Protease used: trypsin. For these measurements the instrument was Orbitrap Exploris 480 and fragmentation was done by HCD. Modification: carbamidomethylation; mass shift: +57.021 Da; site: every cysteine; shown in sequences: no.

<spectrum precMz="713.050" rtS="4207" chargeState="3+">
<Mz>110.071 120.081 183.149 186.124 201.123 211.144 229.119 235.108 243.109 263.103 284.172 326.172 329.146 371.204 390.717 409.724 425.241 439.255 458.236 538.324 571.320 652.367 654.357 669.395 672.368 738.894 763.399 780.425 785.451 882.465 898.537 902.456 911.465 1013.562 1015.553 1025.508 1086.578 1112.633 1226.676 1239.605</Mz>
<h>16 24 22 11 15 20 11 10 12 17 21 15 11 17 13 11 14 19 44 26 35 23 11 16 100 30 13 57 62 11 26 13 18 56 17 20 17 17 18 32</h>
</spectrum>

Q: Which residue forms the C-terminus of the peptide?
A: Lysine, i.e. K.

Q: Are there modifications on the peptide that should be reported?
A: No, nothing to report.

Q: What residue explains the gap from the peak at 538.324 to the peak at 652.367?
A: Difference 114.043, in line with asparagine (N) (residue mass 114.043).

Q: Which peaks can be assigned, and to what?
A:
- y2 +HK, 284.172
- y3 +S, 371.204
- y4 +S, 458.236
- y5 +I, 571.320
- y6 +T, 672.368
- y7 +L, 785.451
- y8 +L, 898.537
- y9 +D, 1013.562
- y10 +V, 1112.633
- y11 +N, 1226.676
- b2 +LP, 211.144
- b4 +ID, 439.255
- b5 +V, 538.324
- b6 +N, 652.367
- b7 +Q, 780.425
- b8 +M, 911.465
- b9 +N, 1025.508
- b11 +VD, 1239.605
- y6-H2O, 654.357
- b7-NH3, 763.399
- a2, 183.149
- internal-IS, 201.123
- internal-ID, 229.119
- internal-NQ, 243.109
- internal-PID, 326.172
- internal-DVN, 329.146
- internal-PIDV, 425.241
- imm(H), 110.071

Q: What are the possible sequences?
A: {"LPIDVNQMNVDLLTISSHK": "90%", "PLIDVNQMNVDLLTISSHK": "10%"}
Two adjacent residues could be the other way round.

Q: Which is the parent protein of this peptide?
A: Cysteine desulfurase IscS (nifS, A0A857DIL3), residues 184 to 202.

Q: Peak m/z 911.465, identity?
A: m/z: 911.465 | Ion: b8 | Description: the first 8 residues (LPIDVNQM), charge 1+

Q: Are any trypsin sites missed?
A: No missed sites.

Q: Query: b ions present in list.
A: b2, b4, b5, b6, b7, b8, b9 and b11.